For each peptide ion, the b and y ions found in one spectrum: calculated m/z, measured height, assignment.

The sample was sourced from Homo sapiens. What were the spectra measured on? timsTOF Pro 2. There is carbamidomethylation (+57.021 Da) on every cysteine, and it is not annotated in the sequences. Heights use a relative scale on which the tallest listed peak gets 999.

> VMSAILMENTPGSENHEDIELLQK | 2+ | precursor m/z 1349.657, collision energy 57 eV
  388.255 ... 852 [y3]
  501.340 ... 347 [y4]
  630.382 ... 999 [y5]
  743.466 ... 347 [y6]
  858.493 ... 95 [y7]
  875.437 ... 768 [b8]
  989.479 ... 599 [b9]
  1090.527 ... 558 [b10]
  1124.595 ... 442 [y9]

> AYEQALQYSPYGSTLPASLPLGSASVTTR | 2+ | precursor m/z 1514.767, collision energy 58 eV
  377.214 ... 999 [y3]
  563.315 ... 411 [y5]
  634.352 ... 184 [y6]
  804.389 ... 510 [b7]
  967.452 ... 376 [b8]
  988.542 ... 411 [y10]
  1054.484 ... 276 [b9]
  1356.748 ... 489 [y14]
  1672.785 ... 135 [b15]

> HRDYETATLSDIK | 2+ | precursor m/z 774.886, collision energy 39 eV
  260.197 ... 837 [y2]
  294.167 ... 487 [b2]
  409.194 ... 650 [b3]
  462.256 ... 999 [y4]
  572.258 ... 422 [b4]
  747.425 ... 772 [y7]
  802.348 ... 552 [b6]
  873.385 ... 300 [b7]
  1087.517 ... 463 [b9]
  1174.549 ... 309 [b10]
  1289.576 ... 154 [b11]

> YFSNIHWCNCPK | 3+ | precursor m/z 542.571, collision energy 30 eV
  244.166 ... 504 [y2]
  404.196 ... 429 [y3]
  501.208 ... 354 [y7 2+]
  557.750 ... 570 [y8 2+]
  658.287 ... 473 [y10 2+]
  678.270 ... 181 [y5]
  731.821 ... 999 [y11 2+]
  864.349 ... 663 [y6]
  1001.408 ... 424 [y7]

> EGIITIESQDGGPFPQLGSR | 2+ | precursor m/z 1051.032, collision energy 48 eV
  262.151 ... 354 [y2]
  300.155 ... 967 [b3]
  319.172 ... 617 [y3]
  413.239 ... 373 [b4]
  514.287 ... 354 [b5]
  560.315 ... 373 [y5]
  627.371 ... 110 [b6]
  657.368 ... 999 [y6]
  756.414 ... 414 [b7]
  843.446 ... 359 [b8]
  901.489 ... 87 [y8]
  958.510 ... 304 [y9]
  1015.532 ... 189 [y10]
  1086.531 ... 364 [b10]
  1130.559 ... 226 [y11]
  1143.553 ... 92 [b11]
  1200.574 ... 350 [b12]
  1258.617 ... 359 [y12]
  1345.650 ... 345 [y13]
  1444.695 ... 221 [b14]
  1474.692 ... 272 [y14]

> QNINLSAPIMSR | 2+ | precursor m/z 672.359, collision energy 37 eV
  243.109 ... 168 [b2]
  356.193 ... 127 [b3]
  393.191 ... 162 [y3]
  470.236 ... 295 [b4]
  506.276 ... 188 [y4]
  583.320 ... 178 [b5]
  603.328 ... 859 [y5]
  670.352 ... 162 [b6]
  674.365 ... 332 [y6]
  741.389 ... 138 [b7]
  761.397 ... 999 [y7]
  838.442 ... 119 [b8]
  874.482 ... 301 [y8]
  988.524 ... 350 [y9]
  1101.609 ... 178 [y10]
  1215.651 ... 216 [y11]

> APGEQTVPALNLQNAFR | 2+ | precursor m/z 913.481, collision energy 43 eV
  355.161 ... 104 [b4]
  483.220 ... 321 [b5]
  507.267 ... 87 [y4]
  584.267 ... 135 [b6]
  635.326 ... 120 [y5]
  683.336 ... 999 [b7]
  748.410 ... 226 [y6]
  780.389 ... 172 [b8]
  851.426 ... 120 [b9]
  862.453 ... 80 [y7]
  964.510 ... 90 [b10]
  975.537 ... 133 [y8]
  1046.574 ... 170 [y9]
  1143.627 ... 534 [y10]
  1191.637 ... 71 [b12]
  1242.695 ... 167 [y11]
  1343.743 ... 109 [y12]
  1471.802 ... 95 [y13]
  1657.866 ... 88 [y15]

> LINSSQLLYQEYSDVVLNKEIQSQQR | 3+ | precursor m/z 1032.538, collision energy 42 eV
  515.282 ... 927 [b5]
  759.411 ... 822 [y6]
  1032.521 ... 999 [y17 2+]
  1032.572 ... 265 [b9]
  1225.644 ... 558 [b21 2+]
  1291.167 ... 121 [y21 2+]
  1334.682 ... 453 [y22 2+]

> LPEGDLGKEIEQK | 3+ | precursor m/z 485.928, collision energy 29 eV
  275.171 ... 269 [y2]
  387.721 ... 469 [y6 2+]
  404.214 ... 84 [y3]
  416.232 ... 495 [y7 2+]
  472.774 ... 796 [y8 2+]
  512.235 ... 272 [b5]
  517.298 ... 211 [y4]
  558.798 ... 313 [y10 2+]
  623.320 ... 999 [y11 2+]
  625.319 ... 197 [b6]
  646.341 ... 301 [y5]
  671.846 ... 516 [y12 2+]
  682.341 ... 269 [b7]
  774.436 ... 371 [y6]
  810.436 ... 182 [b8]
  831.457 ... 182 [y7]
  939.478 ... 174 [b9]
  944.541 ... 292 [y8]
  1059.568 ... 197 [y9]
  1116.589 ... 240 [y10]
  1245.632 ... 232 [y11]

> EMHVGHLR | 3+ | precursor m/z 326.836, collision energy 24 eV
  241.645 ... 680 [y4 2+]
  288.203 ... 659 [y2]
  291.180 ... 633 [y5 2+]
  359.709 ... 999 [y6 2+]
  398.149 ... 513 [b3]
  425.262 ... 288 [y3]
  482.283 ... 591 [y4]
  554.239 ... 209 [b5]
  581.352 ... 748 [y5]
  718.411 ... 382 [y6]